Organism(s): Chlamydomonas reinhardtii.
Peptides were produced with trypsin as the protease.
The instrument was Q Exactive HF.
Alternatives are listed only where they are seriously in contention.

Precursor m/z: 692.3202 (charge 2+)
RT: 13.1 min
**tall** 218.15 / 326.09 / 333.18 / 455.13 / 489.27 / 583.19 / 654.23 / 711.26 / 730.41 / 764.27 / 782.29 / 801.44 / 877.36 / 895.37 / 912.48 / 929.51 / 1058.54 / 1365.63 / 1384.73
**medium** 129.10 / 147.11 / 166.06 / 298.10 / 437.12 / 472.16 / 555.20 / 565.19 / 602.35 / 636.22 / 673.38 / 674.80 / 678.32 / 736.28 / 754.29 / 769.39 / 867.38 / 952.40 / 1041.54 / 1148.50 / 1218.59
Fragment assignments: y1-H2O (129.10), y1 (147.11), b1 (166.06), y2 (218.15), a2 (298.10), b2 (326.09), y3 (333.18), b3-H2O (437.12), b3 (455.13), y5 (489.27), a4 (555.20), b4-H2O (565.19), b4 (583.19), y6 (602.35), b5-H2O (636.22), b5 (654.23), b6 (711.26), y8 (730.41), a7 (754.29), b7-H2O (764.27), b7 (782.29), y9 (801.44), a8 (867.38), b8-H2O (877.36), b8 (895.37), y10-NH3 (912.48), y10 (929.51), b9 (952.40), y11 (1058.54)
Call: [Formyl]-HC[Carbamidomethyl]EQAGAIGVDAK, probability 90%
Formula: C56H90N18O21S; Calculated monoisotopic mass: 1382.6249 Da; Mass error: +0.7 ppm; Explained intensity: 79%; Backbone bonds with an ion: 12 of 12; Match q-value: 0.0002; Precursor neutral mass: 1382.626 Da; Stretches of unproven order: none